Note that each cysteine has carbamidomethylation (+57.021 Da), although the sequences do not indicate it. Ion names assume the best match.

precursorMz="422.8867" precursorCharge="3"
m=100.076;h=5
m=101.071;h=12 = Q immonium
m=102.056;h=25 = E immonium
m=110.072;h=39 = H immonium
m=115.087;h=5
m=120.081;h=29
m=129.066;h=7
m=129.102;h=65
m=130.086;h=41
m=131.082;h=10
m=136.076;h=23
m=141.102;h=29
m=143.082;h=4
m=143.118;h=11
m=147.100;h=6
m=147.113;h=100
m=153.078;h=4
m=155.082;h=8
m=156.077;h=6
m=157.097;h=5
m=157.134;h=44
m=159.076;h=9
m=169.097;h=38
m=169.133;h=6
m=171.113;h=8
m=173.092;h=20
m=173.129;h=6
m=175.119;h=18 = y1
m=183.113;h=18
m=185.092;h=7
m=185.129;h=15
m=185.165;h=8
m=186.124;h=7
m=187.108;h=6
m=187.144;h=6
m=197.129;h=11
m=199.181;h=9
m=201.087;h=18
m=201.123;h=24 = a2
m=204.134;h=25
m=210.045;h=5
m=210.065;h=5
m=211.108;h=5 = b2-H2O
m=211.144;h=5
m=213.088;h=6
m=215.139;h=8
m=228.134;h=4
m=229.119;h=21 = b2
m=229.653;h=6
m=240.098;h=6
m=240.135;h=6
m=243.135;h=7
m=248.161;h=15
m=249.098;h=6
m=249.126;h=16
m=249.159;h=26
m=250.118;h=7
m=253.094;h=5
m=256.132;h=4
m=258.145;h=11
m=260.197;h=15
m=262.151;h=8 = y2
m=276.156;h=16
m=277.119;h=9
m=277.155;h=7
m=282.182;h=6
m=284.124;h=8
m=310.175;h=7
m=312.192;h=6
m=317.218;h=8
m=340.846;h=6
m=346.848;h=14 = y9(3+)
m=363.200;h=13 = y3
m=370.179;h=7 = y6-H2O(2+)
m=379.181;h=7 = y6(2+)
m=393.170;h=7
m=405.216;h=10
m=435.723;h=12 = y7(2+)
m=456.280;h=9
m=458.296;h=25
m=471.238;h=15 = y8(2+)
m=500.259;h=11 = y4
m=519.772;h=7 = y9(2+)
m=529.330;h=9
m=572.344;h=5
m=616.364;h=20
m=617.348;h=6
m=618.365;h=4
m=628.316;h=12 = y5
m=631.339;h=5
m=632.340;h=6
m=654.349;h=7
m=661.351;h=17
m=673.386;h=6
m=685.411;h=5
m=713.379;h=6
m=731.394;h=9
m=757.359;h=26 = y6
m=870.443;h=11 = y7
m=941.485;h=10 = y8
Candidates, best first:
- IDPAIEQHTSR | secure
Modifications: none; Share of listed intensity explained: 23%; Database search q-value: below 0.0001; From protein: Trehalase (tre-3, F5GUD3); Species: Caenorhabditis elegans; Neutral mass: 1265.638 Da; Residues the ladder does not order: I1-D2

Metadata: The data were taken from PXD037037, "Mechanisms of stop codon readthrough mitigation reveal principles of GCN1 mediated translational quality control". Organisms in this study: Caenorhabditis elegans and Homo sapiens. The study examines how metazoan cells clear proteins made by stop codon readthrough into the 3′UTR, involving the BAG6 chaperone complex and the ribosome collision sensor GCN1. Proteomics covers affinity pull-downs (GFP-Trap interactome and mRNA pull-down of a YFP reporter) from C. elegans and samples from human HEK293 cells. The proteins were cleaved with trypsin. The mass spectrometer used was Q Exactive HF, with HCD as the fragmentation method.